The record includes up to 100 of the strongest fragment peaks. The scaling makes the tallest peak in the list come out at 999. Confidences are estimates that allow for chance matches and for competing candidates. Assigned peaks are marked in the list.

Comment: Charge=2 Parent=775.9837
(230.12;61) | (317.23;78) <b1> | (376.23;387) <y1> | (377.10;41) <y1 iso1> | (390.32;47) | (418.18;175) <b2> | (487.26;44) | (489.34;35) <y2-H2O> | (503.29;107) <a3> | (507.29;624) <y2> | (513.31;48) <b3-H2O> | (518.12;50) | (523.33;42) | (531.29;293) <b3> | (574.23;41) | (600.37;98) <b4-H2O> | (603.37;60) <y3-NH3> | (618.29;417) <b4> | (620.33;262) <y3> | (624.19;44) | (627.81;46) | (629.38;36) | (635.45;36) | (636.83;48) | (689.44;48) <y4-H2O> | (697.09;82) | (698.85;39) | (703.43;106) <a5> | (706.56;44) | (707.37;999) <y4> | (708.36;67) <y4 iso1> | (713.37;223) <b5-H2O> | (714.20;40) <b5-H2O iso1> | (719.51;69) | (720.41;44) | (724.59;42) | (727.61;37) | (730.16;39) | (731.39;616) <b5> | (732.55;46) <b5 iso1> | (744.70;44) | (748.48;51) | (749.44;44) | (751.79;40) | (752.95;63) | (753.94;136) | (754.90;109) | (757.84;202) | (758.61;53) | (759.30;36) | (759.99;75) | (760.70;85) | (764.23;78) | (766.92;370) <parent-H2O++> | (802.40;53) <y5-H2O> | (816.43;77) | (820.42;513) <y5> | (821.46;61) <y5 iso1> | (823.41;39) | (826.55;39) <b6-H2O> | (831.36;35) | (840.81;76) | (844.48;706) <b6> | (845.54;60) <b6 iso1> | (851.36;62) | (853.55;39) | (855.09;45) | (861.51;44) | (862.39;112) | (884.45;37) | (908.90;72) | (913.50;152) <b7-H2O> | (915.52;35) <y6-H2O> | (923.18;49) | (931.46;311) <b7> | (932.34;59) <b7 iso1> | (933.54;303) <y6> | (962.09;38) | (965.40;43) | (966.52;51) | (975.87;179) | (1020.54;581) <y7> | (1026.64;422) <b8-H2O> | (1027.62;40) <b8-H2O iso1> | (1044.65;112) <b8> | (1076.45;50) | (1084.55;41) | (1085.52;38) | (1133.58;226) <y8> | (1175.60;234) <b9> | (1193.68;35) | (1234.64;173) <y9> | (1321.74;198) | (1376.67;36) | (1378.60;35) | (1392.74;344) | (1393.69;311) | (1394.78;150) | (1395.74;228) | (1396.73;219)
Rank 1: (+229.16)-STLSLISIMK(+229.16)
Match confidence: very strong
Intensity explained: 67%
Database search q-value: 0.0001
Observed mass: 1549.953 Da

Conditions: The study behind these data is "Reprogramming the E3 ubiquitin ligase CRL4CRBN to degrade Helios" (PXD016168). Sample species: Homo sapiens. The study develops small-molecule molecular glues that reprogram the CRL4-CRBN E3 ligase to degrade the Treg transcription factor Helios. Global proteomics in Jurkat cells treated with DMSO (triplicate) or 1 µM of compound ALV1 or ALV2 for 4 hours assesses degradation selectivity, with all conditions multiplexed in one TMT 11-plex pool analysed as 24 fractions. Peptides were produced with trypsin as the protease. How were the spectra acquired? On Orbitrap Fusion Lumos, using CID. The fragment scans are low resolution (about ±0.5 m/z).